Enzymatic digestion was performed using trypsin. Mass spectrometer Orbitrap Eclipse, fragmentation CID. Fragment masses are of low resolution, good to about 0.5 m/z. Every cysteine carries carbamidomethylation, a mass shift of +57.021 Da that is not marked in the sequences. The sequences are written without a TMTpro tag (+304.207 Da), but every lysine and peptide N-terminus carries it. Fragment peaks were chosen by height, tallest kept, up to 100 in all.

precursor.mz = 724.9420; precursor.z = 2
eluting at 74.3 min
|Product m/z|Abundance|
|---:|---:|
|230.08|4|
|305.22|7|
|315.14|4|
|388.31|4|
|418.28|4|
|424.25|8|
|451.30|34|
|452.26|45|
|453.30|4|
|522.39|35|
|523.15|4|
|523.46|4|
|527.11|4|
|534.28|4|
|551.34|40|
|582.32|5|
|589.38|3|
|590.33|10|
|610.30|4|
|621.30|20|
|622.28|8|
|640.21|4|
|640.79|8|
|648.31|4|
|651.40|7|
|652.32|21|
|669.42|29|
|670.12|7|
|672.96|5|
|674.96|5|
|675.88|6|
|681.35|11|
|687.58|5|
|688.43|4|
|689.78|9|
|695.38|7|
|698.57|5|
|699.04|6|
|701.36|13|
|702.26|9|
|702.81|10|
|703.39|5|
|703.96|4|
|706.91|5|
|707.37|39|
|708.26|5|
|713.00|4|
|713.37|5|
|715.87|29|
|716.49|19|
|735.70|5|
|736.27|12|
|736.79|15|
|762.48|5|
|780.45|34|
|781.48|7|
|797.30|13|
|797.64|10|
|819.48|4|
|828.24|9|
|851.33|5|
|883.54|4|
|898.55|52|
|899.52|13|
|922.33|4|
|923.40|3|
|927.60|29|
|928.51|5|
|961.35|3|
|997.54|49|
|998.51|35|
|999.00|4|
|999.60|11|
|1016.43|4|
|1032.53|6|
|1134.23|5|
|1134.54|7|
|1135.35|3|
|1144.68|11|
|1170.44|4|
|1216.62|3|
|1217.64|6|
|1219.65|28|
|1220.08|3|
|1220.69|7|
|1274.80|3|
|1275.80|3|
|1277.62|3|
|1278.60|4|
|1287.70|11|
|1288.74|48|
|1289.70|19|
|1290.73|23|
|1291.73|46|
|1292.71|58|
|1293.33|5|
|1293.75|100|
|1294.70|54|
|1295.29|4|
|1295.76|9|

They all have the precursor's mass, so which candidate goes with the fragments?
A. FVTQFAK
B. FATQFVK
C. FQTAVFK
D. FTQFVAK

A, FVTQFAK. b and y ions matched in the spectrum: 11 for A, 6 for B, 6 for C and 9 for D.

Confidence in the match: very high, 99%
Assigned peaks:
a1 424.25
y1 451.30
b1 452.26
b1 isotope 453.30
y2 522.39
b2 551.34
y3-H2O 651.40
b3 652.32
y3 669.42
precursor-H2O++ 715.87
b4-H2O 762.48
b4 780.45
b4 isotope 781.48
y4 797.64
y5 898.55
y5 isotope 899.52
b5 927.60
b5 isotope 928.51
y6 997.54